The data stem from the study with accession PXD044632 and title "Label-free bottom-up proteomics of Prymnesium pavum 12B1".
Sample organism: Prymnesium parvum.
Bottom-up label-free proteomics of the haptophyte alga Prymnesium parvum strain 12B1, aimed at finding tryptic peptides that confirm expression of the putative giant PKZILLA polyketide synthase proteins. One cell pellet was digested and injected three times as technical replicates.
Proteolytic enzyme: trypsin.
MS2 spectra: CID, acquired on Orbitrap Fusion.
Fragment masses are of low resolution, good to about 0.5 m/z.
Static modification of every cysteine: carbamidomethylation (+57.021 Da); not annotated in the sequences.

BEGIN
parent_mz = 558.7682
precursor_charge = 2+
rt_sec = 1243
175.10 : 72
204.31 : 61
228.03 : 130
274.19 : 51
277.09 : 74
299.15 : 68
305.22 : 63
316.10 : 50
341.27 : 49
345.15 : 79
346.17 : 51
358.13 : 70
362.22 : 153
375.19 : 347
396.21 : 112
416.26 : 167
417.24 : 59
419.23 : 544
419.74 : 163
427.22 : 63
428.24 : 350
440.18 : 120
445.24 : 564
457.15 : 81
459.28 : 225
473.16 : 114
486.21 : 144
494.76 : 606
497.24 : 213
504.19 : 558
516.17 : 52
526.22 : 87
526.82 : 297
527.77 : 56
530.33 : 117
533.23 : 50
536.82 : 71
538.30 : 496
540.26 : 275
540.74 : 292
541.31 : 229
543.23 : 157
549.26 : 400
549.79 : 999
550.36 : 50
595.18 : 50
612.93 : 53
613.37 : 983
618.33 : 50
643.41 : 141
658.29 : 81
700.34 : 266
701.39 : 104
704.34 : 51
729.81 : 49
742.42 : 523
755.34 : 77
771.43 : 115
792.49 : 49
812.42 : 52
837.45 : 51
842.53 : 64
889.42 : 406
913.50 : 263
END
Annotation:
305.22 y3+
362.22 y4+
459.28 y5+
613.37 y7+
742.42 y8+
889.42 y9+
445.24 y9++
494.76 y10++
530.33 y11++
228.03 b3+
375.19 b4+
504.19 b5+
658.29 b7+
755.34 b8+
812.42 b9+
913.50 b10+
345.15 y4-NH3+
358.13 b4-NH3+
486.21 b5-H2O+
543.23 b6-H2O+
533.23 a6+
549.79 precursor-H2O++
What it could be:
  GAVM(+15.99)EGPPGTGK, high
Mods: oxidation on M4; Molecular formula: C46H77N13O17S; Mass error: -5.6 ppm; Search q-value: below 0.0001